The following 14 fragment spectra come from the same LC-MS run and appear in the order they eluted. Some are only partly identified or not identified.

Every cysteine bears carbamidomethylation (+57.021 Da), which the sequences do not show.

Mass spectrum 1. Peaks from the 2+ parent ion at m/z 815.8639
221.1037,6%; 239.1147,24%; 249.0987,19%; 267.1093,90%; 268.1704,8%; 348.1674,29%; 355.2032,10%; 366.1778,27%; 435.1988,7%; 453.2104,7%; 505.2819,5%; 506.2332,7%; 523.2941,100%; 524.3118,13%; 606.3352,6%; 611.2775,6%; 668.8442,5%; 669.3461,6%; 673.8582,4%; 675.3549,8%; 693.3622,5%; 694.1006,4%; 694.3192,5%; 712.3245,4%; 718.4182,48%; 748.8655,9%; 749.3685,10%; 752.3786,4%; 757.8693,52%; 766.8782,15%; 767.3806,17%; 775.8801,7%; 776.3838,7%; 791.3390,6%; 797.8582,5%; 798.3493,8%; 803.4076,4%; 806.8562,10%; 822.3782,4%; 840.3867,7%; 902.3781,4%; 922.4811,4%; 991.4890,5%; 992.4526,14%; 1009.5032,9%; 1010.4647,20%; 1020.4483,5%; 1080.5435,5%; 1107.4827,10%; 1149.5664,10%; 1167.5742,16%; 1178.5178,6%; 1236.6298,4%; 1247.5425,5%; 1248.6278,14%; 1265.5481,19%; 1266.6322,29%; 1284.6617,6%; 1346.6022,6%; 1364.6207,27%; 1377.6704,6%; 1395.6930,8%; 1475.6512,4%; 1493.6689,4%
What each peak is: 239.1147 a2; 249.0987 b2-H2O; 267.1093 b2; 268.1704 y2; 348.1674 b3-H2O; 355.2032 y3; 366.1778 b3; 435.1988 b4-H2O; 453.2104 b4; 505.2819 y5-H2O; 506.2332 b5-H2O; 523.2941 y5; 606.3352 y6-H3PO4; 611.2775 b6; 693.3622 y7-H3PO4; 694.3192 b7-H2O; 712.3245 b7; 766.8782 prec-H3PO4^2; 767.3806 prec-H3PO4^2 iso1; 791.3390 y7; 806.8562 prec-H2O^2; 822.3782 b8-H2O; 840.3867 b8; 902.3781 y8-NH3; 1009.5032 y10-H3PO4; 1010.4647 b10-H3PO4; 1020.4483 y9; 1080.5435 y11-H3PO4; 1107.4827 y10; 1167.5742 y12-H3PO4; 1178.5178 y11; 1247.5425 y12-H2O; 1265.5481 y12; 1266.6322 y13-H3PO4; 1346.6022 y13-H2O; 1364.6207 y13; 1395.6930 y14-H3PO4; 1475.6512 y14-H2O; 1493.6689 y14
Putative peptide: HEVSASTQST(+79.97)PASSR(+6.02) (fairly high) or HEVSASTQS(+79.97)TPASSR(+6.02) (very low)
Modifications: phosphorylation on T10 and a heavy SILAC label on R15
Organism: Homo sapiens

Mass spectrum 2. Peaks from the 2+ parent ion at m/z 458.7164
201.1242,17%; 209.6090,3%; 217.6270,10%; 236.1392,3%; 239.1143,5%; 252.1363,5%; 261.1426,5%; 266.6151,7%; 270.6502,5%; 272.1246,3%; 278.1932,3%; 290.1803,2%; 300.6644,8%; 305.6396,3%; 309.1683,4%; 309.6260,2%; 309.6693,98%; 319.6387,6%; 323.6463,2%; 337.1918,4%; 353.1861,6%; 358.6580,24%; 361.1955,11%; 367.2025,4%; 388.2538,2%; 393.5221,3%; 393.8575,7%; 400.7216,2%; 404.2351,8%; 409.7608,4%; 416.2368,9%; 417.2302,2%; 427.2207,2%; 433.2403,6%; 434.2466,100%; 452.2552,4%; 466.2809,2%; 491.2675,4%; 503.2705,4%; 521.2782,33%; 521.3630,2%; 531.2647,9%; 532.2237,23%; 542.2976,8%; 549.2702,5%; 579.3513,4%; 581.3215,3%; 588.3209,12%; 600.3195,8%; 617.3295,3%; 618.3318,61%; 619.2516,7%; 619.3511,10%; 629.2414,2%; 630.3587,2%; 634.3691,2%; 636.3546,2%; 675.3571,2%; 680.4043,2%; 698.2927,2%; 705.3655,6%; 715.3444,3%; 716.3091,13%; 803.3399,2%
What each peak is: 201.1242 b2; 217.6270 y4-H3PO4^2; 261.1426 y5-H3PO4^2; 266.6151 y4^2; 272.1246 internal SPS; 309.6693 y6-H3PO4^2; 337.1918 y3-H3PO4; 353.1861 y7-H3PO4^2; 358.6580 y6^2; 367.2025 b4-H2O; 434.2466 y4-H3PO4; 521.2782 y5-H3PO4; 532.2237 y4; 618.3318 y6-H3PO4; 619.2516 y5; 698.2927 y6-H2O; 705.3655 y7-H3PO4; 716.3091 y6; 803.3399 y7
Putative peptide: LSPSPS(+79.97)SR(+6.02) (low) or LSPSPSS(+79.97)R(+6.02) (low)

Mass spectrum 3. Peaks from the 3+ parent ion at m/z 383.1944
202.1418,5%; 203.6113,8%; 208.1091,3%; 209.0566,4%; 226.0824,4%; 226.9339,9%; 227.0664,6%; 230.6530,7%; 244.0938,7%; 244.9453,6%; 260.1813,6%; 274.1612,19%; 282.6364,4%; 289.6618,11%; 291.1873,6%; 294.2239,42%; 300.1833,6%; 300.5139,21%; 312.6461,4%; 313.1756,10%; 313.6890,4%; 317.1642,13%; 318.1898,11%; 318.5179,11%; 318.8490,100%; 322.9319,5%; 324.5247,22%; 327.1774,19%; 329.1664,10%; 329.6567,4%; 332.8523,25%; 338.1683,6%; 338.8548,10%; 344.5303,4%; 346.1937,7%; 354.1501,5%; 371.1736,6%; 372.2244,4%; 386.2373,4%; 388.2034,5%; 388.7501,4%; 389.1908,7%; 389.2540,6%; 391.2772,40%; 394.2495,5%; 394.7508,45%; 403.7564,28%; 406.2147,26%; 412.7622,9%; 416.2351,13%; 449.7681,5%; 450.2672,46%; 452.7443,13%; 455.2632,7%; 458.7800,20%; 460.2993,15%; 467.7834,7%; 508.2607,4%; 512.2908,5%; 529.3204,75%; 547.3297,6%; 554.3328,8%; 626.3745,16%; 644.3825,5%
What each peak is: 203.6113 b3^2; 226.0824 b2-H2O; 227.0664 b2-NH3; 230.6530 y4-H3PO4^2; 244.0938 b2; 294.2239 y2; 388.2034 b3-H2O; 389.1908 b3-NH3; 391.2772 y3; 403.7564 y7-H3PO4^2; 406.2147 b3; 452.7443 y7^2; 460.2993 y4-H3PO4; 467.7834 y8-H3PO4^2; 508.2607 y8-NH3^2; 547.3297 y5-H3PO4; 644.3825 y6-H3PO4
Putative peptide: DQR(+6.02)PSS(+79.97)PIR(+6.02) (high)
Modifications: a heavy SILAC label on R3, phosphorylation on S6 and a heavy SILAC label on R9
Organism: Homo sapiens

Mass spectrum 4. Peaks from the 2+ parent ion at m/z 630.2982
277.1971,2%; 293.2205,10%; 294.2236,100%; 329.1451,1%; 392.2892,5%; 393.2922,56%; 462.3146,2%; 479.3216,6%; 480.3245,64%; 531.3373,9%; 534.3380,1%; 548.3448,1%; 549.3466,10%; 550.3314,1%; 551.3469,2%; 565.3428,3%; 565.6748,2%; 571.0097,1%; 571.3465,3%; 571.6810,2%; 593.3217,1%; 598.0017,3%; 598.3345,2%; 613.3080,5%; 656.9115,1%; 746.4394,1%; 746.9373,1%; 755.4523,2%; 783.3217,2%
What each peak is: 329.1451 b4-H2O; 783.3217 y6-NH3
Putative peptide: SSATIQNET(+79.97)PK(+4.03) (low)

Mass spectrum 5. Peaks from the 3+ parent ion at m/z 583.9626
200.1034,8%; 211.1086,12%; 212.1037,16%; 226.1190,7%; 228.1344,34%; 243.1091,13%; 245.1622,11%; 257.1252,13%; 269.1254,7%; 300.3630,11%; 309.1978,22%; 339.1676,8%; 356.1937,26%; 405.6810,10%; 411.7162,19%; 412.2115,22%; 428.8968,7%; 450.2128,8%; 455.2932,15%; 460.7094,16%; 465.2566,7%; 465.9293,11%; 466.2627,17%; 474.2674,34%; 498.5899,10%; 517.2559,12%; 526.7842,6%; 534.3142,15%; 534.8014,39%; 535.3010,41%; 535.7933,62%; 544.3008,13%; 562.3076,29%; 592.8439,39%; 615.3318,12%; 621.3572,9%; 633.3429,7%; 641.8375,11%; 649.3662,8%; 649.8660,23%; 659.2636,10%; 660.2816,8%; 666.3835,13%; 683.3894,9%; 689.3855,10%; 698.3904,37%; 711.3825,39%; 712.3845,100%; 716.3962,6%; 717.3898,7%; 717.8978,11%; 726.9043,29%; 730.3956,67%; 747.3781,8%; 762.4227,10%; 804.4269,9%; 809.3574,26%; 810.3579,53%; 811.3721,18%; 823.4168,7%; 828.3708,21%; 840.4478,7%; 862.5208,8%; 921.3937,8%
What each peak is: 200.1034 b3; 212.1037 internal GPG; 226.1190 internal AGP; 257.1252 b4; 269.1254 internal GPGG; 309.1978 y2; 405.6810 y7-H2O^2; 450.2128 b7-H2O; 455.2932 internal PPQK(+4.03); 465.2566 y4-H3PO4; 562.3076 y5-H3PO4; 592.8439 y11-H3PO4^2; 621.3572 y12-H3PO4^2; 633.3429 y6-H3PO4; 641.8375 y11^2; 649.8660 y13-H3PO4^2; 660.2816 y5; 698.3904 y14-H3PO4^2; 726.9043 y15-H3PO4^2; 730.3956 y7-H3PO4; 747.3781 y14^2; 762.4227 y16-H3PO4^2; 810.3579 y7-H2O; 828.3708 y7; 862.5208 y8-H3PO4
Putative peptide: AGAGPGGPPQK(+4.03)PAPSS(+79.97)QR(+6.02) (low) or AGAGPGGPPQK(+4.03)PAPS(+79.97)SQR(+6.02) (low)
Organism: Homo sapiens

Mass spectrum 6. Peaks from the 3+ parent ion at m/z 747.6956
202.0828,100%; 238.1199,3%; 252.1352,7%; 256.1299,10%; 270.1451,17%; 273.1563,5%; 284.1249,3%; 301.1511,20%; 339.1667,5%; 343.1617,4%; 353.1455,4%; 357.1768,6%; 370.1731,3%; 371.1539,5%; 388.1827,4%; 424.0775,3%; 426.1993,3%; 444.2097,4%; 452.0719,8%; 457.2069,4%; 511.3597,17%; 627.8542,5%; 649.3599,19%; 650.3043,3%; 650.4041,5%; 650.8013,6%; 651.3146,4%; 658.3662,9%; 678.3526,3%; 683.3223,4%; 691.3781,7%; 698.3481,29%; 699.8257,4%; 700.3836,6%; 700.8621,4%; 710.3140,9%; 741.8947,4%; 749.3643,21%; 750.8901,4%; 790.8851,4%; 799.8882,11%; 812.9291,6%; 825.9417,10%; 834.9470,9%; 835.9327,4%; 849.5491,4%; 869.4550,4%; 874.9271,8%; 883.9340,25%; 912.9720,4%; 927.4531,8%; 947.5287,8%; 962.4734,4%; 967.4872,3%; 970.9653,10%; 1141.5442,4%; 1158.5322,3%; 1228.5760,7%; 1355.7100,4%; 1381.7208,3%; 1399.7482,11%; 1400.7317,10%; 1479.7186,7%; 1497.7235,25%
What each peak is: 202.0828 b2; 238.1199 internal SPA-H2O; 252.1352 internal PAT-H2O; 256.1299 internal SPA; 270.1451 internal PAT; 273.1563 a3; 284.1249 b3-NH3; 301.1511 b3; 343.1617 internal SSPA; 357.1768 internal SPAT; 370.1731 b4-H2O; 371.1539 b4-NH3; 388.1827 b4; 444.2097 internal PTASS; 457.2069 b5-H2O; 511.3597 y4; 749.3643 y14^2; 790.8851 y15-H2O^2; 799.8882 y15^2; 834.9470 y17-H3PO4^2; 874.9271 y17-H2O^2; 883.9340 y17^2; 927.4531 y18^2; 967.4872 y8; 970.9653 y19^2; 1141.5442 y10; 1228.5760 y11; 1399.7482 y14-H3PO4; 1479.7186 y14-H2O; 1497.7235 y14
Putative peptide: SNVSSPATPTASSSSSTT(+79.97)PTR(+6.02)K(+4.03) (low) or SNVSSPATPTASSSSS(+79.97)TTPTR(+6.02)K(+4.03) (very low) or SNVSSPATPTASSSS(+79.97)STTPTR(+6.02)K(+4.03) (very low) or SNVSSPATPTASSSSST(+79.97)TPTR(+6.02)K(+4.03) (very low)
Organism: Homo sapiens

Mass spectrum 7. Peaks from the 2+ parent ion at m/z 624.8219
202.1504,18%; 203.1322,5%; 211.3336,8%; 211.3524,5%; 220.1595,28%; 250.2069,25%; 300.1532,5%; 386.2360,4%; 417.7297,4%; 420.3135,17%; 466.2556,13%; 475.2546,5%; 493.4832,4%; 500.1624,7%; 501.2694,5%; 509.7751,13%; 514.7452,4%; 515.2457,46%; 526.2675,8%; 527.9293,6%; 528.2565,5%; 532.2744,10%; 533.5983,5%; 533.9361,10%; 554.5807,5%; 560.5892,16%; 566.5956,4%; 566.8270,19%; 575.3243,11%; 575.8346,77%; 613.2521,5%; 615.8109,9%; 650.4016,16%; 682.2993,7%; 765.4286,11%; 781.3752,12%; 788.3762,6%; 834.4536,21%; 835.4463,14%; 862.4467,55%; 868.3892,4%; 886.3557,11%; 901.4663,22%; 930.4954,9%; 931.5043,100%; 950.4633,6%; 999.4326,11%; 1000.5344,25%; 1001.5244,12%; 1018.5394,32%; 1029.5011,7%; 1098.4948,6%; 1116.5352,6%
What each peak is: 202.1504 b2-H2O; 203.1322 b2-NH3; 220.1595 b2; 250.2069 y2; 300.1532 internal EGL; 386.2360 b4-H3PO4; 417.7297 y8-H3PO4^2; 420.3135 y4; 466.2556 y9-H3PO4^2; 509.7751 y10-H3PO4^2; 515.2457 y9^2; 575.8346 prec-H3PO4^2; 615.8109 prec-H2O^2; 650.4016 y6; 765.4286 y7; 788.3762 b8-H3PO4; 834.4536 y8-H3PO4; 886.3557 b8; 901.4663 b9-H3PO4; 931.5043 y9-H3PO4; 999.4326 b9; 1000.5344 b10-H3PO4; 1018.5394 y10-H3PO4; 1098.4948 b10
Putative peptide: K(+4.03)SPS(+79.97)DTEGLVK(+4.03) (high)
Modifications: a SILAC label on K1, phosphorylation on S4 and a SILAC label on K11
Organism: Homo sapiens

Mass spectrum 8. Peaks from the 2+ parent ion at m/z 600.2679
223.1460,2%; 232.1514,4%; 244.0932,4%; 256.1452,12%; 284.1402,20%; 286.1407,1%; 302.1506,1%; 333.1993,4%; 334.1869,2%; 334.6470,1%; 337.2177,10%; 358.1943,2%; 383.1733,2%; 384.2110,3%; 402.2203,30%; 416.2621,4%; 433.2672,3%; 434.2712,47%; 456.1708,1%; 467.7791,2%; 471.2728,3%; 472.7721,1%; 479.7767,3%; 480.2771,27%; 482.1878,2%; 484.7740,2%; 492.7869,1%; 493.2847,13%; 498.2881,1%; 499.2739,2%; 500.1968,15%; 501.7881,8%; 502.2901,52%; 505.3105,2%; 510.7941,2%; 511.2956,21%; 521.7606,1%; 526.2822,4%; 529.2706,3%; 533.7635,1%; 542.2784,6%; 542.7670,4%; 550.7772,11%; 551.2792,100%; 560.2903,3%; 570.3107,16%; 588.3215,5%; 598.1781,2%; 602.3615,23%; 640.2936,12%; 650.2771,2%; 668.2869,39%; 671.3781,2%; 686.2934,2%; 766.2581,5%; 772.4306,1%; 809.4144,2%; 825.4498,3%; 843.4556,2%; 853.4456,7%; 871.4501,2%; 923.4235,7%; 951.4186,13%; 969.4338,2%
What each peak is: 232.1514 b2-H3PO4; 256.1452 internal PW-CO; 284.1402 internal PW; 333.1993 b3-H3PO4; 334.6470 b6-H3PO4^2; 337.2177 y2; 383.1733 b7-H3PO4^2; 416.2621 y3-H2O; 434.2712 y3; 467.7791 y8-H3PO4^2; 500.1968 b4-H3PO4; 505.3105 y4; 551.2792 prec-H3PO4^2; 598.1781 b4; 602.3615 y5; 668.2869 b6-H3PO4; 671.3781 y6-H3PO4; 766.2581 b6; 772.4306 y7-H3PO4; 951.4186 b8-H3PO4
Putative peptide: S(+79.97)R(+6.02)TS(+79.97)PAPWK(+4.03) (high)
Modifications: phosphorylation on S1, a heavy SILAC label on R2, phosphorylation on S4 and a SILAC label on K9
Organism: Homo sapiens

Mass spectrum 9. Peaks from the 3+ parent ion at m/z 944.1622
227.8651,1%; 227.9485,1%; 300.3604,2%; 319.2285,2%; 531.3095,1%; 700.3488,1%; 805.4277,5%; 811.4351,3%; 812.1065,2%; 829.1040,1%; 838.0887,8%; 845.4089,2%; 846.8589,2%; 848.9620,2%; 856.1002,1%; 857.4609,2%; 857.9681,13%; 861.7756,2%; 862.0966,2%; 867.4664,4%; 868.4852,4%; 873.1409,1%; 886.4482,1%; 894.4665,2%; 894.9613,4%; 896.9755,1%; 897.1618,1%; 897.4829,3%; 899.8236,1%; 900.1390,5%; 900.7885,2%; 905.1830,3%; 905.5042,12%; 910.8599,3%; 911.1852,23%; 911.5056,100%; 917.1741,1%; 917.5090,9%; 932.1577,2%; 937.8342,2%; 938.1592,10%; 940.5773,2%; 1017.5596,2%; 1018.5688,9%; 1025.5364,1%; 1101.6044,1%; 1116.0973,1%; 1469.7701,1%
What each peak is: 319.2285 y3; 531.3095 y5; 700.3488 internal PNNR(+6.02)PD; 857.9681 b15-H3PO4^2; 896.9755 y16-H3PO4^2; 897.4829 y16-H3PO4^2 iso1; 911.5056 prec-H3PO4^3; 938.1592 prec-H2O^3; 1018.5688 y9; 1101.6044 y10-H3PO4; 1116.0973 y20-H3PO4^2; 1469.7701 b13
Putative peptide: ELPR(+6.02)PVLEGQQSER(+6.02)T(+79.97)PNNR(+6.02)PDAPK(+4.03) (fairly high)
Modifications: a heavy SILAC label on R4, a heavy SILAC label on R14, phosphorylation on T15, a heavy SILAC label on R19 and a SILAC label on K24

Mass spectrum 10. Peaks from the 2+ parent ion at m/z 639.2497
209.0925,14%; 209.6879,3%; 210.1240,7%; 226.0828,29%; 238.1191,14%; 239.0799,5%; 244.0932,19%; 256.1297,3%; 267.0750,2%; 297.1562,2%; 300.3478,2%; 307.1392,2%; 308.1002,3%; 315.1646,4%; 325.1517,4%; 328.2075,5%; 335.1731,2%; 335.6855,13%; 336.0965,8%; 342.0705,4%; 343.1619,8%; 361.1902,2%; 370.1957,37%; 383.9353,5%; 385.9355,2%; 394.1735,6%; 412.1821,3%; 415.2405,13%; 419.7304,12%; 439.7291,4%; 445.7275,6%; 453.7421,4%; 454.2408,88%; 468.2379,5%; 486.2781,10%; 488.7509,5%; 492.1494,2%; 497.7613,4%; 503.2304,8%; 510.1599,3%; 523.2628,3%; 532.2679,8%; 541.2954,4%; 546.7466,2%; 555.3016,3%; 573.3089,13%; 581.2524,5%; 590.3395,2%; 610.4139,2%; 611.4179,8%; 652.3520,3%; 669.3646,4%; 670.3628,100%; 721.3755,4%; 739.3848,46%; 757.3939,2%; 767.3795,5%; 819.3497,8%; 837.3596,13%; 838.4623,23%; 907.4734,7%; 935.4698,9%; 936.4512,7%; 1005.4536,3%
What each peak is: 238.1191 internal PSA-H2O; 239.0799 internal S(+79.97)V-CO; 244.0932 b3-H3PO4; 256.1297 internal PSA; 267.0750 internal S(+79.97)V; 328.2075 y2; 335.6855 y6^2; 342.0705 b3; 343.1619 b4-H3PO4; 370.1957 y7-H3PO4^2; 415.2405 y3; 419.7304 y8-H3PO4^2; 486.2781 y4; 503.2304 y9-H3PO4^2; 510.1599 b5-H3PO4; 546.7466 y10-H3PO4^2; 555.3016 y5-H2O; 573.3089 y5; 652.3520 y6-H2O; 670.3628 y6; 739.3848 y7-H3PO4; 819.3497 y7-H2O; 837.3596 y7; 1005.4536 y9-H3PO4
Putative peptide: SSS(+79.97)VS(+79.97)PSASFR(+6.02) (medium) or SS(+79.97)SVS(+79.97)PSASFR(+6.02) (very low)
Organism: Homo sapiens

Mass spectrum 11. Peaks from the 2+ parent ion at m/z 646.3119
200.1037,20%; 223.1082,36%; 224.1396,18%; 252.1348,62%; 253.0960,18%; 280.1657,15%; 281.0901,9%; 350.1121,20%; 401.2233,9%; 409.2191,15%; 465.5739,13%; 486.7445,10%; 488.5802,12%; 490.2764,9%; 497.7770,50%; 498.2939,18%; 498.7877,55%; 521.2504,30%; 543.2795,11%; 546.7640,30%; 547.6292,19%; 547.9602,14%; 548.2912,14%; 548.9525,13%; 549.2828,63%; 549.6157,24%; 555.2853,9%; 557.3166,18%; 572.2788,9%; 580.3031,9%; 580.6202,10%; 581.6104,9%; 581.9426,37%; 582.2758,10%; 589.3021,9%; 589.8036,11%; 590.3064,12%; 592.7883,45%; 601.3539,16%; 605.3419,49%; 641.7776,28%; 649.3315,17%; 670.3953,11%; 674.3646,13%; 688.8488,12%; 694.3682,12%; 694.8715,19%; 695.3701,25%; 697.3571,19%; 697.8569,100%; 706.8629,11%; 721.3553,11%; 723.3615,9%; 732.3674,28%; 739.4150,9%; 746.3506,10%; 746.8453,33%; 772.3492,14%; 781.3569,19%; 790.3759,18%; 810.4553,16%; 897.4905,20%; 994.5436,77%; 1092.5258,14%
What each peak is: 200.1037 b2; 401.2233 y3; 497.7770 y10-H3PO4^2; 546.7640 y10^2; 557.3166 y5; 670.3953 y6; 739.4150 y7-H3PO4; 810.4553 y8-H3PO4; 897.4905 y9-H3PO4; 994.5436 y10-H3PO4; 1092.5258 y10
Putative peptide: AQPSAS(+79.97)LGVGYR(+6.02) (high)
Modifications: phosphorylation on S6 and a heavy SILAC label on R12
Organism: Homo sapiens

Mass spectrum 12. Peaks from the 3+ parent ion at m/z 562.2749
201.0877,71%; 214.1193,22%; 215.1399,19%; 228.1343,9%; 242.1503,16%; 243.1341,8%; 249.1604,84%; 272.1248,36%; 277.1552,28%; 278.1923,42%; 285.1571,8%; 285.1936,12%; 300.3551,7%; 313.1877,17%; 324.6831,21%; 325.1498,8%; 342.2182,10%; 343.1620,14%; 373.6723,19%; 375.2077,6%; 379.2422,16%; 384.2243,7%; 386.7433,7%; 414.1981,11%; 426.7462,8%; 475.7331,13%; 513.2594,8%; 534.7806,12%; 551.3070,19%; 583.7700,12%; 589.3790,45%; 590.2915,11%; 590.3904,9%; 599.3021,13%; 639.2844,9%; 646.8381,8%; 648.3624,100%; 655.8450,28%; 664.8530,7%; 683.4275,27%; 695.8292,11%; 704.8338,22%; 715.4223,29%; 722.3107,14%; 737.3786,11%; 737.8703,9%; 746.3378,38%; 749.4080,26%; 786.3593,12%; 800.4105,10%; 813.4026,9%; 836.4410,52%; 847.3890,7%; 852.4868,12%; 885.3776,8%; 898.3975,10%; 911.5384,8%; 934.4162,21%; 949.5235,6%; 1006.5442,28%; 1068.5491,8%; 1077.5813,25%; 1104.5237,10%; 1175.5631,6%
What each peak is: 249.1604 a2; 277.1552 b2; 278.1923 y2; 379.2422 y3; 426.7462 y8-H3PO4^2; 475.7331 y8^2; 534.7806 y10-H3PO4^2; 583.7700 y10^2; 589.3790 y5; 599.3021 y11-H3PO4^2; 639.2844 y11-H2O^2; 655.8450 y12-H3PO4^2; 695.8292 y12-H2O^2; 704.8338 y12^2; 715.4223 y7-H3PO4; 737.3786 y13-H3PO4^2; 786.3593 y13^2; 813.4026 y7; 852.4868 y8-H3PO4; 1068.5491 y10-H3PO4
Putative peptide: IYLESEHGS(+79.97)PLTPR(+6.02) (high)
Modifications: phosphorylation on S9 and a heavy SILAC label on R14
Organism: Homo sapiens

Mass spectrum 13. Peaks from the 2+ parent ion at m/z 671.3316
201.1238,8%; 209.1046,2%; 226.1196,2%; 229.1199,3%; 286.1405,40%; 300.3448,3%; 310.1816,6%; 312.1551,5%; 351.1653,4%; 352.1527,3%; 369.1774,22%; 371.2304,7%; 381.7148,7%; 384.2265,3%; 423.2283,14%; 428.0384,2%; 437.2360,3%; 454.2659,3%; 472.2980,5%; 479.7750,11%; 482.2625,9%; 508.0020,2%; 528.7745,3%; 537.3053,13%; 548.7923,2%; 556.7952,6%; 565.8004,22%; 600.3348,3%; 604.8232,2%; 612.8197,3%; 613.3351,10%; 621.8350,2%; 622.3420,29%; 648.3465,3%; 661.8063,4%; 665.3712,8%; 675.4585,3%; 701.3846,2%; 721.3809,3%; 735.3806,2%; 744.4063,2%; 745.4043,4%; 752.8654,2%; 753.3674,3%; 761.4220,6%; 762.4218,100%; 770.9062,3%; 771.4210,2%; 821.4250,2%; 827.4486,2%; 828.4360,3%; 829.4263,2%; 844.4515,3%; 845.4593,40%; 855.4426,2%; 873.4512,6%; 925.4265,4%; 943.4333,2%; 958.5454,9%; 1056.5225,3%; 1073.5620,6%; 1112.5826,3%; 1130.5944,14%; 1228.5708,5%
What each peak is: 201.1238 internal DL-CO; 226.1196 internal PQ; 229.1199 internal DL; 286.1405 b3; 310.1816 y2; 381.7148 y6^2; 423.2283 y7-H3PO4^2; 479.7750 y8-H3PO4^2; 482.2625 b5-H3PO4; 537.3053 y4; 565.8004 y10-H3PO4^2; 622.3420 prec-H3PO4^2; 648.3465 y5-NH3; 665.3712 y5; 744.4063 y6-H2O; 762.4218 y6; 821.4250 b8-H3PO4; 845.4593 y7-H3PO4; 925.4265 y7-H2O; 943.4333 y7; 958.5454 y8-H3PO4; 1056.5225 y8; 1073.5620 y9-H3PO4; 1130.5944 y10-H3PO4; 1228.5708 y10
Putative peptide: IGDLT(+79.97)PQNLER(+6.02) (high)
Modifications: phosphorylation on T5 and a heavy SILAC label on R11
Organism: Homo sapiens

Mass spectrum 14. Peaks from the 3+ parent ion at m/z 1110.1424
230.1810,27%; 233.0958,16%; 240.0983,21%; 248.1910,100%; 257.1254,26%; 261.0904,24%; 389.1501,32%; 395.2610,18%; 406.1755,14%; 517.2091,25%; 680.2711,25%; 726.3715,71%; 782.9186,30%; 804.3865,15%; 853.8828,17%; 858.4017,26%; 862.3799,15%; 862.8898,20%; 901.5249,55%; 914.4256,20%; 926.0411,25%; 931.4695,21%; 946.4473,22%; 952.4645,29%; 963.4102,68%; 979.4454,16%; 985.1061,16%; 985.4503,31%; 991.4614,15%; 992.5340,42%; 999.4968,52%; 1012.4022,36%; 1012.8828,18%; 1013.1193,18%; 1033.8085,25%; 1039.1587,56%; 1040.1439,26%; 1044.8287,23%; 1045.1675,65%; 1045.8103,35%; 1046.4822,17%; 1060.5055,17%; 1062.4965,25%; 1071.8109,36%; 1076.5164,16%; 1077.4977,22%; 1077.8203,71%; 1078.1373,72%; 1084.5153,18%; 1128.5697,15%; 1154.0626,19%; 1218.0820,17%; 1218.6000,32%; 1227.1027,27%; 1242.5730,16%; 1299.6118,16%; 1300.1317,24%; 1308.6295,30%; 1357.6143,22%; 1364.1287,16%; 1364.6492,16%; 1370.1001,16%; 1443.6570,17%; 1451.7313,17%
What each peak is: 230.1810 y2-H2O; 233.0958 a2; 248.1910 y2; 261.0904 b2; 389.1501 b3; 395.2610 y3; 517.2091 b4; 680.2711 b5; 726.3715 y11^2; 782.9186 y12^2; 992.5340 y16^2; 1046.4822 y8-NH3; 1077.4977 prec-H3PO4^3; 1357.6143 y22-H3PO4^2; 1451.7313 y11
Putative peptide: MEQQYES(+79.97)S(+79.97)SDGTEK(+4.03)LPER(+6.02)EEICHFPK(+4.03) (low) or MEQQYES(+79.97)SS(+79.97)DGTEK(+4.03)LPER(+6.02)EEICHFPK(+4.03) (very low) or MEQQYESS(+79.97)S(+79.97)DGTEK(+4.03)LPER(+6.02)EEICHFPK(+4.03) (very low)
Organism: Homo sapiens

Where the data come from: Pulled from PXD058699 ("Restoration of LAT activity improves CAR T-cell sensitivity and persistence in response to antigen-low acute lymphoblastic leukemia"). The biological material was derived from Homo sapiens. Recorded for this sample: strain: Jurkat (CD22BBz CAR clone) co-incubated with NALM6; material: cells; time: 15 min co-incubation; extract: phosphopeptides (TiO2 and Fe-NTA enrichment); fraction: high pH fraction 11. The proteins were cleaved with trypsin. Instrument: Q Exactive HF-X, HCD.